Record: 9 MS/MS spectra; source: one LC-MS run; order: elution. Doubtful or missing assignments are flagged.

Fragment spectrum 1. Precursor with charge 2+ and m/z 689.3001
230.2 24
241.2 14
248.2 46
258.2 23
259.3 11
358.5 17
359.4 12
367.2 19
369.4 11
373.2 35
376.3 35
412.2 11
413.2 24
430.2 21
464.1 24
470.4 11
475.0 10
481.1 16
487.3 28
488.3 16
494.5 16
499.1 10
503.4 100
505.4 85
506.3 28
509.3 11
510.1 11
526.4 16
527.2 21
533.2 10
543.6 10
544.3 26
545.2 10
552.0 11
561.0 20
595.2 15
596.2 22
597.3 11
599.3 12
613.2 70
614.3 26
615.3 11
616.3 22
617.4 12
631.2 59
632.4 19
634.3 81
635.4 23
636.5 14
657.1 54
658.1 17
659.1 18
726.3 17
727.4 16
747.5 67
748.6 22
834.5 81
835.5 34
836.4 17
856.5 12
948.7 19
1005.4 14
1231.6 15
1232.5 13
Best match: C(pyrocam)NDGNSLEEKTK [likely]
Peak annotations: 248.2 y2 +TK, 376.3 y3 +K, 505.4 y4 +E, 634.3 y5 +E, 747.5 y6 +L, 834.5 y7 +S, 948.7 y8 +N, 475.0 y8^2, 503.4 y9^2 +G, 561.0 y10^2 +D, 258.2 b2 +C(pyrocam)N, 373.2 b3 +D, 430.2 b4 +G, 544.3 b5 +N, 631.2 b6 +S, 1231.6 b11, 487.3 y4-18, 241.2 b2-17, 412.2 b4-18, 413.2 b4-17, 527.2 b5-17, 613.2 b6-18, 726.3 b7-18, 230.2 a2 or y2-18, 616.3 b11^2 or y5-18, 506.3 y4 M+1, 545.2 b5 M+1, 635.4 y5 M+1, 748.6 y6 M+1, 835.5 y7 M+1, 1232.5 b11 M+1

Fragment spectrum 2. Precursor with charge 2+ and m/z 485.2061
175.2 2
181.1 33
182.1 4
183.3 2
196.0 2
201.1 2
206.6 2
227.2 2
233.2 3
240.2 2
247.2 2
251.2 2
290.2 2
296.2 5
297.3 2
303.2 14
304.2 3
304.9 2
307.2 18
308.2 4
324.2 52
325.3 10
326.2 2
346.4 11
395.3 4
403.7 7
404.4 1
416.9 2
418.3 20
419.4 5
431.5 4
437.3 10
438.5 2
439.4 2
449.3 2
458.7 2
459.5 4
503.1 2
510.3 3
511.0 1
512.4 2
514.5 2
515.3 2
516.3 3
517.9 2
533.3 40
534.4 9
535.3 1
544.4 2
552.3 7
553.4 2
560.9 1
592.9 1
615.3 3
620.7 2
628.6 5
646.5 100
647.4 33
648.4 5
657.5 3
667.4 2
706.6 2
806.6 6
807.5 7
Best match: YC(cam)LDN(deam)GAR [very likely]
Peak annotations: 175.2 y1 +R, 303.2 y3 +GA, 418.3 y4 +N(deam), 533.3 y5 +D, 646.5 y6 +L, 806.6 y7 +C(cam), 324.2 b2 +YC(cam), 437.3 b3 +L, 552.3 b4 +D, 515.3 y5-18, 516.3 y5-17, 307.2 b2-17, 296.2 a2, 438.5 b3 M+1, 534.4 y5 M+1, 553.4 b4 M+1, 647.4 y6 M+1

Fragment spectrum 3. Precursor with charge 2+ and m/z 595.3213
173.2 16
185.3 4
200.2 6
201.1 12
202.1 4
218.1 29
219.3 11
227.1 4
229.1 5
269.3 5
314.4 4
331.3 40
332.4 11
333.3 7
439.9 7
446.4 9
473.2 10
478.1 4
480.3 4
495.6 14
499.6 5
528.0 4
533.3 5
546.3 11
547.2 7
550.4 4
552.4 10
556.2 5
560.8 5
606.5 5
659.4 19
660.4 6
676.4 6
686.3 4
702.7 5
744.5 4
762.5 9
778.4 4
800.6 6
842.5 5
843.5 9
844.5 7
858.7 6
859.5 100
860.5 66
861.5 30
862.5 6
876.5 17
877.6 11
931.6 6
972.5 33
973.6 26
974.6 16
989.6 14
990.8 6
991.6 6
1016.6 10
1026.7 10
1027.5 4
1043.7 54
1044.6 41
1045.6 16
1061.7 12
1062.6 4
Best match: SLINRC(cam)DLAK [near certain]
Peak annotations: 218.1 y2 +AK, 331.3 y3 +L, 446.4 y4 +D, 606.5 y5 +C(cam), 762.5 y6 +R, 876.5 y7 +N, 989.6 y8 +I, 495.6 y8^2, 201.1 b2 +SL, 859.5 b7, 972.5 b8 +L, 1043.7 b9 +A, 200.2 y2-18, 842.5 b7-17, 173.2 a2, 860.5 b7 M+1, 877.6 y7 M+1, 973.6 b8 M+1, 990.8 y8 M+1, 1044.6 b9 M+1

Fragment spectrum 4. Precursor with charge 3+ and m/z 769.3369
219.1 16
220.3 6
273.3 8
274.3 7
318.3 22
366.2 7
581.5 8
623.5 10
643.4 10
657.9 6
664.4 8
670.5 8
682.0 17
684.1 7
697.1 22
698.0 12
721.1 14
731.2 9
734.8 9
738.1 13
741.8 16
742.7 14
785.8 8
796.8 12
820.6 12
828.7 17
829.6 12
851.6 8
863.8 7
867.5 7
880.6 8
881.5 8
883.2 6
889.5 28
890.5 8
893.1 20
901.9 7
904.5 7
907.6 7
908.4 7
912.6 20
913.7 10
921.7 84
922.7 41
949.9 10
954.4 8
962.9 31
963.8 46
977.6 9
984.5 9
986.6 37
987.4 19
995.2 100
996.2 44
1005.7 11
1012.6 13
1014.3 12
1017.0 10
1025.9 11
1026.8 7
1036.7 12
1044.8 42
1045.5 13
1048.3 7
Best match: FAVFGESSSSGTEM(ox)NNKNFSK plus a sodium ion in place of a proton (+21.982 Da), site not determined [very likely]
Peak annotations: 623.5 y5, 851.6 y7 +NN, 741.8 y13^2, 828.7 y15^2 +SS, 893.1 y16^2 +E, 921.7 y17^2 +G, 995.2 y18^2 +F, 1044.8 y19^2 +V, 219.1 b2 +FA, 318.3 b3 +V, 912.6 b9, 963.8 b18^2, 913.7 b9 M+1

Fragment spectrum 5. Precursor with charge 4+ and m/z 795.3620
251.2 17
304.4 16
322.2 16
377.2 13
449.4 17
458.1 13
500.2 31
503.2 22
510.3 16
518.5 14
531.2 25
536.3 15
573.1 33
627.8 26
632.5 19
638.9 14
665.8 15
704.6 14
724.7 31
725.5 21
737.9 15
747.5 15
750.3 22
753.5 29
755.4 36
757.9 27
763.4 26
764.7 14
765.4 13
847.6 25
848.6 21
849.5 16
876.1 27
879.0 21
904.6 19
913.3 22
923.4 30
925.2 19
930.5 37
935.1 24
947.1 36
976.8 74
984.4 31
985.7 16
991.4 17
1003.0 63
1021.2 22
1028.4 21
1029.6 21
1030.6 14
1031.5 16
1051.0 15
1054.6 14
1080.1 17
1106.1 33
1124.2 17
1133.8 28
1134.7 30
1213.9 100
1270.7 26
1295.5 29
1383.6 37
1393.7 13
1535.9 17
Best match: HLAAC(cam)SLC(cam)DFC(cam)SLKLEQC(cam)HSETNLQ(deam)R [toss-up]; alternatively HLAAC(cam)SLC(cam)DFC(cam)SLKLEQC(cam)HSETN(deam)LQR [toss-up]
These differ only in where the modification sits.
Peak annotations (best match): 531.2 y4, 632.5 y5 +T, 985.7 y8 +HSE, 573.1 y9^2 +C(cam), 879.0 y14^2, 1133.8 y18^2, 1213.9 y19^2 +C(cam), 876.1 y21^3 +SL, 1393.7 y22^2 +C(cam), 976.8 y24^3 +AA, 251.2 b2 +HL, 322.2 b3 +A, 753.5 b7, 377.2 b7^2, 913.3 b8 +C(cam), 1028.4 b9 +D, 304.4 y2 or b3-18

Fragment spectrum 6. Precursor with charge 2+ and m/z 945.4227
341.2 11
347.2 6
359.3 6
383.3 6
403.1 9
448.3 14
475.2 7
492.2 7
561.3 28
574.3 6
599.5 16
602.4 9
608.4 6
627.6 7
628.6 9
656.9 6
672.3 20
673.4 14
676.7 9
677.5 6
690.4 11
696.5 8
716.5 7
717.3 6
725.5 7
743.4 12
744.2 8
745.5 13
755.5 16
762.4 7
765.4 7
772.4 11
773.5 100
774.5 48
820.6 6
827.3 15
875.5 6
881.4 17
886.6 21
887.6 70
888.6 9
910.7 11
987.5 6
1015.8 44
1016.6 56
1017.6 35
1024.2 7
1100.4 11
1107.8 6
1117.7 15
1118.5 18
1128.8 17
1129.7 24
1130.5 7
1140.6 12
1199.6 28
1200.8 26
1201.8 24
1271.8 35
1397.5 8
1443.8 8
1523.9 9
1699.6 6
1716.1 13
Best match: ESC(cam)GGQAAIENPN(deam)LC(cam)LR [likely]; alternatively ESC(cam)GGQAAIEN(deam)PNLC(cam)LR [long shot]
These differ only in where the modification sits.
Peak annotations (best match): 448.3 y3 +C(cam)LR, 561.3 y4 +L, 676.7 y5 +N(deam), 773.5 y6 +P, 887.6 y7 +N, 1016.6 y8 +E, 1129.7 y9 +I, 1271.8 y11 +AA, 881.4 y16^2, 690.4 b7, 1117.7 b11, 755.5 y6-18, 627.6 y11-18^2, 359.3 b3-18, 602.4 b6-17, 672.3 b7-18, 743.4 b8-18, 1100.4 b11-17, 774.5 y6 M+1, 888.6 y7 M+1, 1017.6 y8 M+1, 1130.5 y9 M+1

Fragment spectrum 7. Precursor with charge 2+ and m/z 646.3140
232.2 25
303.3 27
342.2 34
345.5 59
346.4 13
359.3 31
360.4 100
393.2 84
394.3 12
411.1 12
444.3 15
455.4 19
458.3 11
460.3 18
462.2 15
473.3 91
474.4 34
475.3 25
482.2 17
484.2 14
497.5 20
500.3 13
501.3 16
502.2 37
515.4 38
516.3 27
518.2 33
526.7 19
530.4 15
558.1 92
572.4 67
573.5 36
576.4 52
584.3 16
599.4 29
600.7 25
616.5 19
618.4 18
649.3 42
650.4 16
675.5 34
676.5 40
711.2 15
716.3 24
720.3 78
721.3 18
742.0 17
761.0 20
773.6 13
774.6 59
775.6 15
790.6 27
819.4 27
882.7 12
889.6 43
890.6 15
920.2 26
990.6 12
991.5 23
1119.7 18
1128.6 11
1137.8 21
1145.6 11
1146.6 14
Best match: C(pyrocam)PTC(cam)FAVLGRK [toss-up]
Peak annotations: 303.3 y2 +RK, 360.4 y3 +G, 473.3 y4 +L, 572.4 y5 +V, 790.6 y7 +FA, 342.2 b3 +C(pyrocam)PT, 502.2 b4 +C(cam), 649.3 b5 +F, 720.3 b6 +A, 819.4 b7 +V, 1145.6 b10 +LGR, 455.4 y4-18, 773.6 y7-17, 484.2 b4-18, 1128.6 b10-17, 474.4 y4 M+1, 650.4 b5 M+1, 721.3 b6 M+1

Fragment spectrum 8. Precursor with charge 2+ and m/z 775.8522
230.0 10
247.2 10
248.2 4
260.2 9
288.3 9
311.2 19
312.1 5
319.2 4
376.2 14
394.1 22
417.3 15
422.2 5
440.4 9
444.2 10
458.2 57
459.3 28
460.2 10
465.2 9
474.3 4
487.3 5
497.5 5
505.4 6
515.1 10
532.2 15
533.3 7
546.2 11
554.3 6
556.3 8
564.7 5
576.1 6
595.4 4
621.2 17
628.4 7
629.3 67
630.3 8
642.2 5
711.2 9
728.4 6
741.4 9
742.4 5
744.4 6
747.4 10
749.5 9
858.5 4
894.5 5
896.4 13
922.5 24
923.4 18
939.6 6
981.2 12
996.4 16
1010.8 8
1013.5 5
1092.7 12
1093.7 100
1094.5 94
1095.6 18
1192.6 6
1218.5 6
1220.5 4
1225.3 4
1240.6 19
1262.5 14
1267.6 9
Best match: M(ox)YFPGYFPN(deam)ELR [near certain]
Peak annotations: 288.3 y2 +LR, 417.3 y3 +E, 532.2 y4 +N(deam), 629.3 y5 +P, 939.6 y7 +YF, 996.4 y8 +G, 1093.7 y9 +P, 1240.6 y10 +F, 621.2 y10^2, 311.2 b2 +M(ox)Y, 458.2 b3 +F, 922.5 b7, 440.4 b3-18, 747.4 a6, 894.5 a7, 533.3 y4 M+1, 630.3 y5 M+1, 923.4 b7 M+1

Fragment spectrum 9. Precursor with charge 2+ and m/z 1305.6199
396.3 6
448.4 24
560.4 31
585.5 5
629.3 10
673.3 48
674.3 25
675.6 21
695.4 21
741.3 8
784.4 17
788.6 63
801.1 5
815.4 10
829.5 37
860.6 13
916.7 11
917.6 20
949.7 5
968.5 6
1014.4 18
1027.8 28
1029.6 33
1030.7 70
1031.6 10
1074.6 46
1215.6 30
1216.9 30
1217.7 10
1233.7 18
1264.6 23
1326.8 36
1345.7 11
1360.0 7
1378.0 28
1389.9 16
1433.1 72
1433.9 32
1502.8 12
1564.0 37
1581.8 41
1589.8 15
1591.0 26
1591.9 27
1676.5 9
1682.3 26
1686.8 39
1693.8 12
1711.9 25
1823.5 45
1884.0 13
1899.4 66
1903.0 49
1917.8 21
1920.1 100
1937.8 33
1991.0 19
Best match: FNAWTAQSNSASEWLQ(deam)IDLGSQR [likely]; alternatively FNAWTAQSN(deam)SASEWLQIDLGSQR [long shot]; alternatively FNAWTAQ(deam)SNSASEWLQIDLGSQR [long shot]
These differ only in where the modification sits.
Peak annotations (best match): 560.4 y5, 675.6 y6 +D, 788.6 y7 +I, 917.6 y8 +Q(deam), 1030.7 y9 +L, 1345.7 y11 +EW, 1591.0 y14 +SAS, 1920.1 y17 +QSN, 1991.0 y18 +A, 1903.0 y17-17, 673.3 y11^2 or b6-18, 1031.6 y9 M+1, 1591.9 y14 M+1

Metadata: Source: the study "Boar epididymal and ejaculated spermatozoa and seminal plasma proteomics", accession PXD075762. In terms of species, the sample is from Sus scrofa domesticus. The enzyme used for digestion was trypsin. Instrument = LTQ Orbitrap Velos; fragmentation = CID. Fragment masses are of low resolution, good to about 0.5 m/z.